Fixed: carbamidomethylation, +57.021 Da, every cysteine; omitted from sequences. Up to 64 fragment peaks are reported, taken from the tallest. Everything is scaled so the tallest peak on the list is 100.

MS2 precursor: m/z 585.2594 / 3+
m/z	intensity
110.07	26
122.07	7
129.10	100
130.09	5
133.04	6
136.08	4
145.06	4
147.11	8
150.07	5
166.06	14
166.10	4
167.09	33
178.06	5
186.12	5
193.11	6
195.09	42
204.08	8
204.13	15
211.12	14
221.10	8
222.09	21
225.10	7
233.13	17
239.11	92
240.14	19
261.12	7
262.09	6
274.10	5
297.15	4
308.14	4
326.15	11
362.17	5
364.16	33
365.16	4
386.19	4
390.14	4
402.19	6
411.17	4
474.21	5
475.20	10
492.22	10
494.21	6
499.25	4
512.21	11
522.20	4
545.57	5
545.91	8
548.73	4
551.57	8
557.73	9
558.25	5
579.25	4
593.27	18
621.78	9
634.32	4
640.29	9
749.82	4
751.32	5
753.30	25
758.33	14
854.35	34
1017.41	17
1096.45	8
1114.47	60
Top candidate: THSGEKPYTCTQCGK (99%)
Molecular formula: C71H112N22O26S2 | Calculated mass: 1752.7560 Da | Mass error: +0.2 ppm
Matched peaks: 110.07 (imm(H)) | 129.10 (y1-H2O) | 130.09 (y1-NH3) | 133.04 (imm(C(cam))) | 136.08 (imm(Y)) | 145.06 (int SG) | 147.11 (y1) | 186.12 (y2-H2O) | 204.13 (y2) | 211.12 (a2) | 221.10 (b2-H2O) | 225.10 (int HS) | 233.13 (int PY-CO) | 239.11 (b2) | 261.12 (int PY) | 262.09 (int TC) | 274.10 (int SGE) | 308.14 (b3-H2O) | 326.15 (b3) | 362.17 (int PYT) | 364.16 (y3) | 390.14 (int CTQ) | 474.21 (y4-H2O) | 475.20 (y4-NH3) | 492.22 (y4) | 512.21 (b5) | 522.20 (int PYTC) | 548.73 (y9-H2O++) | 551.57 (y14+++) | 557.73 (y9++) | 579.25 (p-H2O+++) | 593.27 (y5) | 621.78 (y10++) | 749.82 (y13-NH3++) | 753.30 (y6) | 758.33 (y13++) | 854.35 (y7) | 1017.41 (y8) | 1096.45 (y9-H2O) | 1114.47 (y9)

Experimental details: Experimental condition: run type: standard. Note that fragmentation was by HCD. Material: synthetic peptides.